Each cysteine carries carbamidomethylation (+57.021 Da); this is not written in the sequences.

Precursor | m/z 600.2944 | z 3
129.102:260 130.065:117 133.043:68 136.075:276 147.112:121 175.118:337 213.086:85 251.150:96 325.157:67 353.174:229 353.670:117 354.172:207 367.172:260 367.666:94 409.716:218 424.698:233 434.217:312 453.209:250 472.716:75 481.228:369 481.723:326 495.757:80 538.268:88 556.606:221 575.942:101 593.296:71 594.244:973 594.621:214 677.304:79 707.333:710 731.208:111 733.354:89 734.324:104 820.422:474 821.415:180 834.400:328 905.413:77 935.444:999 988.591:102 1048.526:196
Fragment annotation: 133.043 is immonium C(cam), 175.118 is y1, 251.150 is internal HL, 354.172 is y5++, 367.172 is b5-H2O++, 367.666 is b5-NH3++, 434.217 is y3, 481.228 is b7-H2O++, 481.723 is b7-NH3++, 538.268 is b8-NH3++, 593.296 is y9++, 594.244 is y4, 594.621 is p-NH3+++, 707.333 is y5, 734.324 is b5-NH3, 820.422 is y6, 935.444 is y7, 1048.526 is y8
Sequences that fit:
#1 QEK[GG]NHLDILCCVR, 99%
PTMs: a diglycine remnant of ubiquitin on K3 | Formula: C73H123N25O24S2 | Calculated monoisotopic mass: 1797.8614 Da | Explained intensity: 63% | Protein match: NPC intracellular cholesterol transporter 1 (Npc1, O35604) | Residues: 790-802 | Species: Mus musculus | Stretches of unproven order: Q1-N4, C11-V12

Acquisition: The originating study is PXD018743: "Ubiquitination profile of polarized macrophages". The sample was obtained from Mus musculus. Conditions of this sample: material: macrophages; treatment: interleukin-4; extract: K-ε-GG ubiquitin remnant peptide enrichment. Digestion protease: trypsin. Note that the data were acquired on Q Exactive with HCD fragmentation.